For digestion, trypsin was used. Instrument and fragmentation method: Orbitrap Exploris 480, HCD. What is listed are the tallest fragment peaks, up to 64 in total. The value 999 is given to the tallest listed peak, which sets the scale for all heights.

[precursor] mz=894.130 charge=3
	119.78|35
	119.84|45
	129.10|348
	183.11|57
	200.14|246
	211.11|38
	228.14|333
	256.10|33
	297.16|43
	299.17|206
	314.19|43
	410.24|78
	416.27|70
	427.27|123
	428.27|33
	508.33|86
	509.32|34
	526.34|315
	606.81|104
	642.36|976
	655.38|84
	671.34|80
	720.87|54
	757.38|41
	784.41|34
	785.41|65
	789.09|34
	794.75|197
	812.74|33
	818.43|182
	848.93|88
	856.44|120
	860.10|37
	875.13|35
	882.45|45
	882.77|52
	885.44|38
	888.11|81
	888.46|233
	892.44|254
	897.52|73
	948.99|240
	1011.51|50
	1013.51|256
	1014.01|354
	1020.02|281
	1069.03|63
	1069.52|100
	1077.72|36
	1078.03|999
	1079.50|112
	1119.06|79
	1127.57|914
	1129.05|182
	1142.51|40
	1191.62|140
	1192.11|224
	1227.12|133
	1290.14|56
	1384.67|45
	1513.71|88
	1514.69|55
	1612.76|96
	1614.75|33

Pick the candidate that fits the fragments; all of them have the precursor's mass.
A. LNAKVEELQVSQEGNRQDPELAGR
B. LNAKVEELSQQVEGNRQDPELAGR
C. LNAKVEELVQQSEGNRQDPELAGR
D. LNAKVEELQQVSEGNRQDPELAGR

B, that is, LNAKVEELSQQVEGNRQDPELAGR. b and y ions matched to peaks: 21 for A, 23 for B, 21 for C and 21 for D.

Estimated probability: 0.99
Peak assignments: y4 416.27 | y6 642.36 | y7 757.38 | y8 885.44 | y11++ 606.81 | y12++ 671.34 | y13++ 720.87 | y15++ 848.93 | y16++ 892.44 | y17++ 948.99 | y18++ 1013.51 | y19++ 1078.03 | y20++ 1127.57 | y21++ 1191.62 | y21+++ 794.75 | y22++ 1227.12 | y22+++ 818.43 | y23+++ 856.44 | b2 228.14 | b3 299.17 | b4 427.27 | b5 526.34 | b6 655.38 | b7 784.41 | b8 897.52 | b18++ 1020.02 | y19-H2O++ 1069.03 | y19-NH3++ 1069.52 | y20-NH3++ 1119.06 | b2-NH3 211.11 | b4-NH3 410.24 | b5-H2O 508.33 | b18-NH3++ 1011.51 | a2 200.14 | parent-NH3+++ 888.46 | int. NAK 314.19 | y18++ M+1 1014.01 | y21++ M+1 1192.11